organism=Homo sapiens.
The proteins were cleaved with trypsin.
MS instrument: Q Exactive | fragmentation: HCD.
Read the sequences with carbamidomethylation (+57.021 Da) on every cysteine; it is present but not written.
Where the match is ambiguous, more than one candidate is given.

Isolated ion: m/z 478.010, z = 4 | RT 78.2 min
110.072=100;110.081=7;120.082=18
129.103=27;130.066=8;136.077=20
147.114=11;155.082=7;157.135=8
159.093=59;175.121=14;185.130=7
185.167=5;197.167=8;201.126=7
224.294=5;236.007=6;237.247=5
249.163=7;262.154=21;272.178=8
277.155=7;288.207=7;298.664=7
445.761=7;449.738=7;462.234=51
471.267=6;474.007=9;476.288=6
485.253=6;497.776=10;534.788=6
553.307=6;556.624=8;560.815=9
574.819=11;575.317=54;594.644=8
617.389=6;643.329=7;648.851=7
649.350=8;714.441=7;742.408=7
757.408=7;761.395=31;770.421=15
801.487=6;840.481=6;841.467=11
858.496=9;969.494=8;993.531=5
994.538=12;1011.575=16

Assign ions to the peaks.
175.121 y1, 262.154 y2, 462.234 y4, 575.317 y5, 761.395 y6, 449.738 y7 2+, 969.494 y8, 485.253 y8 2+, 534.788 y9 2+, 648.851 y11 2+, 556.624 y14 3+, 476.288 b4, 742.408 b6, 841.467 b7, 1011.575 b9, 574.819 b10 2+, 298.664 b5-NH3 2+, 994.538 b9-NH3, 497.776 b9-NH3 2+, 157.135 internal IA-CO, 185.130 internal IA, 249.163 internal LY-CO, 277.155 internal LY, 110.072 immonium H, 136.077 immonium Y, 159.093 immonium W, 649.350 y11 2+ M+1

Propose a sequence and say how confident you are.
KLYAHEVVAHWIAESR
Match confidence: secure, 99%